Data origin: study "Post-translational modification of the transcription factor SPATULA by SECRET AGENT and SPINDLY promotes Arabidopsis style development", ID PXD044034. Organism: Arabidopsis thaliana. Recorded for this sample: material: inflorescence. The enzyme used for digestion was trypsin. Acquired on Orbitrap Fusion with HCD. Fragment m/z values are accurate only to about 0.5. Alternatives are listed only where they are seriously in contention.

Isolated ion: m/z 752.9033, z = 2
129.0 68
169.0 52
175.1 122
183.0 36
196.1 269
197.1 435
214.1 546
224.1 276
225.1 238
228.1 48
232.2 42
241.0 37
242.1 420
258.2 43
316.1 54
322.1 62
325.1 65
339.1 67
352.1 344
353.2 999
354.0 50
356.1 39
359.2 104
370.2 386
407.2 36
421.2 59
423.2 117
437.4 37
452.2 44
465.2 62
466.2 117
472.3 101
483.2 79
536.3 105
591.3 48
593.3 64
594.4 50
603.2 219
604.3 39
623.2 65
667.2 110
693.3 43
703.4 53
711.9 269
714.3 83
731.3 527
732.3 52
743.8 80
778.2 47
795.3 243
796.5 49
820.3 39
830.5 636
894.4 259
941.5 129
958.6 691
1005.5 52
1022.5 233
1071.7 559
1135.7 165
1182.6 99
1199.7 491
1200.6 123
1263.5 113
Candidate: QLQLQVQMLTM(+15.99)R - very strong
Theoretical neutral mass: 1503.7902 Da | Error: +1.3 ppm | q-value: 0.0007 | Precursor neutral mass: 1503.792 Da | Stretches of unproven order: Q1-L2
Fragment assignments:
353.2 b3-NH3
214.1 a2
242.1 b2
370.2 b3
352.1 b3-H2O
224.1 b2-H2O
894.4 y7
795.3 y6
1022.5 y8
1135.7 y9
941.5 a8
175.1 y1
423.2 y3
466.2 b4-NH3
1263.5 y10
667.2 y5
536.3 y4
743.8 parent-H2O++
483.2 b4
593.3 b5-H2O
322.1 y2
465.2 b4-H2O
1005.5 y8-NH3
354.0 b3-NH3 13C
796.5 y6 13C
778.2 y6-NH3
693.3 b6-NH3